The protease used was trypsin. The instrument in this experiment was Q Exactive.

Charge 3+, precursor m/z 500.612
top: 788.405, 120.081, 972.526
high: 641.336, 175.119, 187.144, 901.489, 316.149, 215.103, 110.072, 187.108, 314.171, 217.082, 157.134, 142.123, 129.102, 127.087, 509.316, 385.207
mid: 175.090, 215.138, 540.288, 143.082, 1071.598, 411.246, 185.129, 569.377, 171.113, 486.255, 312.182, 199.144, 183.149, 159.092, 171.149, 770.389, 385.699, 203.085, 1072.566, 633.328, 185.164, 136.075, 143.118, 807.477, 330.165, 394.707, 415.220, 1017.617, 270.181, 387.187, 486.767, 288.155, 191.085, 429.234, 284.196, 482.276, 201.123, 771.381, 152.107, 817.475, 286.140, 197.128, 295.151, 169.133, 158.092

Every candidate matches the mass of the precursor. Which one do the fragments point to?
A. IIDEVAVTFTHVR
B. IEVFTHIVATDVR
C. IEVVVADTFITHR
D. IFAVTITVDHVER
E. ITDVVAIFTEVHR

(E)

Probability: 0.99
Ion assignments: 110.072 [imm H] | 120.081 [imm F] | 143.118 [int. VA-CO] | 157.134 [int. AI-CO] | 158.092 [y1-NH3] | 171.113 [int. VA] | 171.149 [int. VV-CO] | 175.119 [y1] | 185.129 [int. AI] | 187.108 [int. DV-CO] | 187.144 [a2] | 197.128 [b2-H2O] | 199.144 [int. VV] | 215.103 [int. DV] | 215.138 [b2] | 217.082 [int. TD] | 270.181 [int. VVA] | 284.196 [int. VAI] | 295.151 [y2-NH3] | 314.171 [int. DVV] | 316.149 [int. TDV] | 330.165 [b3] | 385.207 [int. DVVA] | 385.699 [y6-H2O^2+] | 394.707 [y6^2+] | 411.246 [y3] | 415.220 [int. TDVV] | 429.234 [b4] | 486.767 [y8^2+] | 540.288 [y4] | 641.336 [y5] | 770.389 [y6-H2O] | 771.381 [y6-NH3] | 788.405 [y6] | 901.489 [y7] | 972.526 [y8] | 1071.598 [y9]